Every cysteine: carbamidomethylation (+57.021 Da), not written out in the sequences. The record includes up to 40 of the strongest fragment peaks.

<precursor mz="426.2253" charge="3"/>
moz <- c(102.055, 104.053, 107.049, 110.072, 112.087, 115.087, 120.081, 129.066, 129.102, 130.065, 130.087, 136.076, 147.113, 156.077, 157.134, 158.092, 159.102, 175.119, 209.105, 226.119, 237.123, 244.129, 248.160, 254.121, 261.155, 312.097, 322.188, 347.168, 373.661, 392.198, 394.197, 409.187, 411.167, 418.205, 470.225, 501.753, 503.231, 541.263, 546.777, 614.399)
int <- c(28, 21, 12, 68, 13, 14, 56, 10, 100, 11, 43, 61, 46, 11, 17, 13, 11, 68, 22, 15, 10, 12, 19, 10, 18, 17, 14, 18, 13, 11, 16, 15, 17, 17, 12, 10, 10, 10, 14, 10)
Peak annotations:
129.102 y1-H2O
110.072 H immonium
147.113 y1
130.087 y1-NH3
102.055 E immonium
248.160 y2
157.134 a2
546.777 y9++
322.188 b3
Peptide candidates:
- IAHLDHENVTK (fairly high, 90%)
Precursor error: -2.4 ppm
Intensity explained: 38%
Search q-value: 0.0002
Order not shown by the fragments: I1-A2, L4-V9

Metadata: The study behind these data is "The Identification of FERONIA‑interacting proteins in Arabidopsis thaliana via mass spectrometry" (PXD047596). The analysed material came from Arabidopsis thaliana. Proteins were proteolysed with trypsin. These are HCD spectra acquired on Q Exactive HF-X.